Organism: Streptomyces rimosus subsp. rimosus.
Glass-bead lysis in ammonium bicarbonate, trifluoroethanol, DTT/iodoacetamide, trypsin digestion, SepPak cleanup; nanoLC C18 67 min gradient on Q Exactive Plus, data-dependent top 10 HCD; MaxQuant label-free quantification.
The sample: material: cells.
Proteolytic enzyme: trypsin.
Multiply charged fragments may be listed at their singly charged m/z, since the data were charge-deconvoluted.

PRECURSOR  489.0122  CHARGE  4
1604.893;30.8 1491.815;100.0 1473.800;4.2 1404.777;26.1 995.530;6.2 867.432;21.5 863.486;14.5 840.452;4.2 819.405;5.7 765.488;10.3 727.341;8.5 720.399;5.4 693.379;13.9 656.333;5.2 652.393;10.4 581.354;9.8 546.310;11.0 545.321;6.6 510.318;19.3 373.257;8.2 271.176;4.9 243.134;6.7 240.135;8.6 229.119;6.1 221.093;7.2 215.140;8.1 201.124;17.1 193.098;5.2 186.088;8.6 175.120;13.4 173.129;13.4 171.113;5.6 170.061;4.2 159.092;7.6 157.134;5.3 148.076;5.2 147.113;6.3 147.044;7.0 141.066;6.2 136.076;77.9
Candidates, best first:
* YGGALSGVRPDDLAAHVVR - 99%
Molecular formula: C85H137N27O26 | Precursor error: -1.6 ppm | Share of listed intensity explained: 67% | Bond coverage: 10 of 18 | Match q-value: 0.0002 | Precursor neutral mass: 1952.020 Da | Order not shown by the fragments: Y1-G2, G3-A4, G7-P10, D11-L13
Matched peaks:
m/z 175.120: y1
m/z 373.257: y3
m/z 510.318: y4
m/z 581.354: y5
m/z 652.393: y6
m/z 995.530: y9
m/z 1404.777: y13
m/z 1491.815: y14
m/z 1604.893: y15
m/z 221.093: b2
m/z 1473.800: y14-H2O
m/z 193.098: a2
m/z 173.129: internal LS-CO
m/z 186.088: internal GGA
m/z 201.124: internal LS
m/z 229.119: internal DL
m/z 136.076: imm. Y